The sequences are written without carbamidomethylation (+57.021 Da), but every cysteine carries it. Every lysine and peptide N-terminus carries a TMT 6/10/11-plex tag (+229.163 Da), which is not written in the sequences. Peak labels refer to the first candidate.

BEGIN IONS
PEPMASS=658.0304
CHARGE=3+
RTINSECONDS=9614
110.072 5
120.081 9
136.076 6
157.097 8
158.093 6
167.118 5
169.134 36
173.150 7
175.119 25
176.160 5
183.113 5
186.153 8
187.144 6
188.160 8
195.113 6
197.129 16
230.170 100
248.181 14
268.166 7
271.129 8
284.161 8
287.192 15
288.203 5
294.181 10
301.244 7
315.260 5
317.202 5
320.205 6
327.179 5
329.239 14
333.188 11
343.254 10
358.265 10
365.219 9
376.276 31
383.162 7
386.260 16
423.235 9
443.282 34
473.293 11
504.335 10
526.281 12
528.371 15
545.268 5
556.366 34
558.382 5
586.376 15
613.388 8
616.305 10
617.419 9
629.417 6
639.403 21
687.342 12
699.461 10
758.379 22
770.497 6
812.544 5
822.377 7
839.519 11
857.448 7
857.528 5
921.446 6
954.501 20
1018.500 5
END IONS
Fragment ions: 158.09 = y1-NH3+ | 175.12 = y1+ | 230.17 = cleaved tag | 268.17 = internal PVA | 294.18 = internal PPV | 301.24 = a1+ | 329.24 = b1+ | 333.19 = y3+ | 358.27 = a2+ | 365.22 = internal PPVA | 386.26 = b2+ | 443.28 = b3+ | 528.37 = a4+ | 545.27 = y5-CH4SO+ | 556.37 = b4+ | 616.31 = y6-CH4SO+ | 639.40 = b5-H2O+ | 687.34 = y7-CH4SO+ | 758.38 = y8-CH4SO+ | 770.50 = b6+ | 822.38 = y8+ | 839.52 = b7-H2O+ | 857.45 = y9-CH4SO+ | 857.53 = b7+ | 921.45 = y9+ | 954.50 = y10-CH4SO+ | 1018.50 = y10+
Best hit: VGGITLSPPVAAAM[Oxidation]EASR
Confidence: 99%
Next best: n/a
Mods: oxidation on M14 | Molecular formula: C82[13C]4H147N22[15N]O27S | Theoretical neutral mass: 1971.0662 Da | Precursor error: +1.6 ppm | Intensity explained: 55% | Backbone bonds with an ion: 11 of 17 | Neutral mass: 1971.069 Da

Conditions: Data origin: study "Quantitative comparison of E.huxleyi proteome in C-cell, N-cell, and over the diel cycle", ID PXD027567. Organism(s): Emiliania huxleyi. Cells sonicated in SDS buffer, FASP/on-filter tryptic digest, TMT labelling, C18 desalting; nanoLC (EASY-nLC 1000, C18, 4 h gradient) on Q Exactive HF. Peptides were generated by digestion with trypsin. Acquisition details: instrument Q Exactive HF, fragmentation HCD.